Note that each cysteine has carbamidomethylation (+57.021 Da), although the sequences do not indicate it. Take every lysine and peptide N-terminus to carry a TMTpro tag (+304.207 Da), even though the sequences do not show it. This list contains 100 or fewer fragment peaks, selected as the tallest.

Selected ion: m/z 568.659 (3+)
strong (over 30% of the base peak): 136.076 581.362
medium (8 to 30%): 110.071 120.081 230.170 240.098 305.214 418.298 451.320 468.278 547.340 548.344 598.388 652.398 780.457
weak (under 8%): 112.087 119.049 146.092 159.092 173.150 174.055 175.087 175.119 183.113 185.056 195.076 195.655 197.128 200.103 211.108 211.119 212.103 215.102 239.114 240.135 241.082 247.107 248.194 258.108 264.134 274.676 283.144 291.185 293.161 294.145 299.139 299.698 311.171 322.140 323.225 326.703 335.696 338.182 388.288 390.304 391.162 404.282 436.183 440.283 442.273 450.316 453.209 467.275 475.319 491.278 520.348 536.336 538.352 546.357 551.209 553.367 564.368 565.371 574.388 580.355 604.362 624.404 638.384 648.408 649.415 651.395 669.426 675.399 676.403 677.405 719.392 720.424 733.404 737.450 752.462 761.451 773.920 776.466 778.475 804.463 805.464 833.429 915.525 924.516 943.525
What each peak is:
451.320  y1 +K
598.388  y2 +F
299.698  y2++
761.451  y3 +Y
924.516  y4 +Y
468.278  b1 +Y
581.362  b2 +L
652.398  b3 +A
780.457  b4 +Q
943.525  b5 +Y
291.185  y2-NH3++
440.283  a1
553.367  a2
624.404  a3
752.462  a4
915.525  a5
200.103  int(AQ)
120.081  imm. F
136.076  imm. Y
305.214  cleaved tag
Interpretation: YLAQYYFK (confident, 99%)
Intensity explained: 57% | Precursor neutral mass: 1702.955 Da | Order taken from the database: none

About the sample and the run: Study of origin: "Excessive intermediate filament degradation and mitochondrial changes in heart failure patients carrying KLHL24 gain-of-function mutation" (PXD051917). The sample was obtained from Homo sapiens. The protein sample was treated with trypsin for digestion. Instrument: Orbitrap Exploris 480; fragmentation: HCD.